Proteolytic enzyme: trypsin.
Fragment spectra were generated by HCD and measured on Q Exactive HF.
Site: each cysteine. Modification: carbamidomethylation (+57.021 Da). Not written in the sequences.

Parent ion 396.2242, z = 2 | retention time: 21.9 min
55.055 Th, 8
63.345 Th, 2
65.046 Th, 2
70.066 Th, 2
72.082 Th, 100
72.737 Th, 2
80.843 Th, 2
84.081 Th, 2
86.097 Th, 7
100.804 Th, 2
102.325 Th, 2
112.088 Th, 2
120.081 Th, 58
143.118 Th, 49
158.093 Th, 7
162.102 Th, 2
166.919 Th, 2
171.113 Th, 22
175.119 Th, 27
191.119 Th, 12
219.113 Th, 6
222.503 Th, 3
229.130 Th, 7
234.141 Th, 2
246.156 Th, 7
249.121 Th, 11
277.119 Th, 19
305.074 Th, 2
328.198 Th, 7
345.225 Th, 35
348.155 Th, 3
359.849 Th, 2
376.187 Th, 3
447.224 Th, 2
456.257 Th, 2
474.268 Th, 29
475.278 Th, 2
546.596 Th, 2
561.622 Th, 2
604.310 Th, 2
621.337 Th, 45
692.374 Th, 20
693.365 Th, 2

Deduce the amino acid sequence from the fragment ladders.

From precursor m/z 396.2242 and charge 2+, the neutral mass comes to 790.434 Da.

Start at 19.018 (water plus a proton) and follow the y series from the C-terminus:
y1 175.119: +156.101 = R
y2 246.156: +71.037 = A
y3 345.225: +99.069 = V
y4 474.268: +129.043 = E
y5 621.337: +147.069 = F
y6 692.374: +71.037 = A
Remaining mass between the last y ion and MH+: 99.07 = V

Beginning at a proton (1.007), read the b ions from the N-terminus:
b2 171.113: +170.106 = a gap (could be A + V, or G + L/I, in either order)
b4 447.224: +276.111 = a gap (could be E + F, in either order)
Remaining mass between the last b ion and MH+ - H2O: 326.21 = a gap, not read here

The matched peptide reads VAFEVAR and has a calculated mass of 790.434 Da.

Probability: 0.99
Fragment annotation: {"y1 +R": 175.119, "y2 +A": 246.156, "y3 +V": 345.225, "y4 +E": 474.268, "y5 +F": 621.337, "y6 +A": 692.374, "b2 +VA": 171.113, "b4 +FE": 447.224, "y1-NH3": 158.093, "y2-NH3": 229.130, "y3-NH3": 328.198, "y4-H2O": 456.257, "y5-NH3": 604.310, "a2": 143.118, "internal AF-CO": 191.119, "internal AF": 219.113, "internal FE-CO": 249.121, "internal FE": 277.119, "internal AFE": 348.155, "internal FEV": 376.187, "immonium V": 72.082, "immonium R-NH3": 112.088, "immonium F": 120.081}